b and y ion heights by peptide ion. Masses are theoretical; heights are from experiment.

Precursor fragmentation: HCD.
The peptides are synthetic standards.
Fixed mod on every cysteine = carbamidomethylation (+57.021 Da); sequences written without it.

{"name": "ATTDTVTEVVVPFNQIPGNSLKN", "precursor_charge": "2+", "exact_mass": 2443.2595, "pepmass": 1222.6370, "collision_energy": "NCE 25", "productMz": [261.156,274.140,389.167,461.272,490.214,589.283,690.330,729.389,819.373,842.473,918.441,1017.510,1084.575,1116.578,1328.696,1427.764,1526.833,1625.901,1855.991], "ab": [3.6,2.8,2.9,3.9,6.7,12.2,4.7,100.0,13.6,5.9,32.3,33.6,4.0,15.9,87.5,27.9,15.8,5.0,6.6], "ion": ["y(2)","b(3)","b(4)","y(4)","b(5)","b(6)","b(7)","y(7)","b(8)","y(8)","b(9)","b(10)","y(10)","b(11)","y(12)","y(13)","y(14)","y(15)","y(17)"]}

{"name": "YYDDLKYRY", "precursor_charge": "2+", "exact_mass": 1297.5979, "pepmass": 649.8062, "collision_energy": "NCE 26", "productMz": [182.081,327.134,338.182,371.716,429.229,442.161,486.743,501.246,557.188,559.269,568.275,629.341,670.272,742.425,798.367,857.452,961.430,972.479,1117.531,1135.542], "ab": [1.0,21.2,10.2,5.3,7.9,13.9,41.6,30.7,20.0,21.9,98.3,36.2,7.4,32.0,1.7,28.7,2.9,100.0,1.5,19.0], "ion": ["y(1)","b(2)","y(2)","y(5)^2","y(6)^2","b(3)","y(7)^2","y(3)","b(4)","b(8)^2","y(8)^2","y(4)","b(5)","y(5)","b(6)","y(6)","b(7)","y(7)","b(8)","y(8)"]}

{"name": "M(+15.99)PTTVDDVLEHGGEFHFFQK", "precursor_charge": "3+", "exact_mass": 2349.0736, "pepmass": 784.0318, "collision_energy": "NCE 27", "productMz": [147.113,245.095,275.171,346.143,422.240,447.191,546.259,548.764,569.308,617.294,627.787,656.298,661.286,681.815,706.367,738.357,749.330,776.313,787.891,822.864,845.405,853.436,875.382,891.394,902.918,952.452,964.928,982.478,988.466,1002.976,1038.462,1039.500,1053.500,1096.521,1102.026,1117.508,1233.580,1362.623], "ab": [6.4,92.2,17.5,11.7,25.4,6.5,3.6,5.2,19.8,49.2,8.4,5.3,5.3,17.4,13.2,30.1,6.4,12.6,46.4,3.6,36.1,8.5,9.6,11.8,93.0,72.0,10.3,5.2,2.7,90.1,16.3,17.7,100.0,48.2,46.8,6.8,18.0,9.0], "ion": ["y(1)","b(2)","y(2)","b(3)","y(3)","b(4)","b(5)","y(9)^2","y(4)","y(10)^2","b(11)^2","b(12)^2","b(6)","y(11)^2","y(5)","y(12)^2","b(14)^2","b(7)","y(13)^2","b(15)^2","y(14)^2","y(6)","b(8)","b(16)^2","y(15)^2","y(16)^2","b(17)^2","y(7)","b(9)","y(17)^2","b(18)^2","y(8)","y(18)^2","y(9)","y(19)^2","b(10)","y(10)","y(11)"]}

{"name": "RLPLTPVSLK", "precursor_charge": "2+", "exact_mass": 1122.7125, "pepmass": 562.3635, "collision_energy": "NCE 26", "productMz": [147.113,260.197,270.192,291.192,339.719,347.229,389.253,427.771,432.769,446.297,489.311,543.350,581.377,644.398,777.498,854.535,864.530,967.619,977.614], "ab": [98.1,52.0,18.9,2.2,16.6,78.4,15.4,5.7,30.5,1.9,3.1,53.8,100.0,7.8,63.6,17.9,77.8,14.1,84.5], "ion": ["y(1)","y(2)","b(2)","b(5)^2","b(6)^2","y(3)","b(7)^2","y(8)^2","b(8)^2","y(4)","b(9)^2","y(5)","b(5)","y(6)","b(7)","y(8)","b(8)","y(9)","b(9)"]}

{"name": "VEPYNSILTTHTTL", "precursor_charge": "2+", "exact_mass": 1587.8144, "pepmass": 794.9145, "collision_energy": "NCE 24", "productMz": [132.102,229.118,233.150,326.171,334.197,471.256,489.234,550.801,572.304,603.277,632.333,673.352,678.843,680.859,690.309,729.367,745.380,786.436,803.393,899.520,916.477,986.552,1017.525,1100.595,1118.573,1255.632,1263.658,1356.679,1360.711,1489.753], "ab": [0.3,13.4,0.9,1.0,0.9,2.4,0.6,0.3,2.6,1.0,0.3,7.4,0.4,100.0,0.9,1.3,2.3,9.5,1.1,2.3,0.9,3.0,0.2,4.2,0.1,0.1,1.4,0.2,11.4,0.1], "ion": ["y(1)","b(2)","y(2)","b(3)","y(3)","y(4)","b(4)","y(10)^2","y(5)","b(5)","y(11)^2","y(6)","b(12)^2","y(12)^2","b(6)","b(13)^2","y(13)^2","y(7)","b(7)","y(8)","b(8)","y(9)","b(9)","y(10)","b(10)","b(11)","y(11)","b(12)","y(12)","y(13)"]}

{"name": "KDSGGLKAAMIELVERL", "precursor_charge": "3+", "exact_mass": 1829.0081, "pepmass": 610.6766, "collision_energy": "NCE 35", "productMz": [132.102,244.129,258.661,288.203,331.161,379.214,414.732,417.246,445.204,480.253,516.314,536.795,537.305,558.288,601.316,629.398,636.871,657.858,686.383,750.434,757.420,758.441,793.950,828.457,851.464,871.525,959.498,1002.565,1072.582,1073.602,1144.639,1201.625,1272.734], "ab": [11.0,12.5,1.5,8.8,2.0,8.2,12.3,16.8,3.2,7.7,44.7,5.6,2.5,20.1,8.5,62.2,5.1,4.0,12.6,5.8,5.5,100.0,15.6,10.1,25.0,48.8,14.8,21.8,2.1,23.1,17.1,2.7,2.3], "ion": ["y(1)","b(2)","y(4)^2","y(2)","b(3)","b(8)^2","b(9)^2","y(3)","b(5)","b(10)^2","y(4)","b(11)^2","y(9)^2","b(6)","b(12)^2","y(5)","y(11)^2","b(13)^2","b(7)","y(14)^2","b(8)","y(6)","y(15)^2","b(9)","y(16)^2","y(7)","b(10)","y(8)","b(11)","y(9)","y(10)","b(12)","y(11)"]}

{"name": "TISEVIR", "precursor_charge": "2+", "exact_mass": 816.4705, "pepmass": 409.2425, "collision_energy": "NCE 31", "productMz": [175.119,215.139,288.203,302.171,302.177,387.271,516.314,603.346,716.430], "ab": [7.3,10.7,2.5,0.6,0.6,7.0,5.7,100.0,2.2], "ion": ["y(1)","b(2)","y(2)","b(3)","y(5)^2","y(3)","y(4)","y(5)","y(6)"]}

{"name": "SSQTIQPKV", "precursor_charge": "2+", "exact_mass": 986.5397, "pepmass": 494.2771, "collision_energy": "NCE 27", "productMz": [118.086,175.071,246.181,292.692,303.130,343.234,404.178,407.245,435.738,450.761,471.293,517.262,584.377,645.320,685.424,742.373,813.483,870.468,900.515], "ab": [1.9,27.9,6.7,0.9,6.6,100.0,17.8,23.1,1.2,6.7,22.7,8.4,28.0,7.1,86.3,1.1,39.7,0.6,3.5], "ion": ["y(1)","b(2)","y(2)","y(5)^2","b(3)","y(3)","b(4)","y(7)^2","b(8)^2","y(8)^2","y(4)","b(5)","y(5)","b(6)","y(6)","b(7)","y(7)","b(8)","y(8)"]}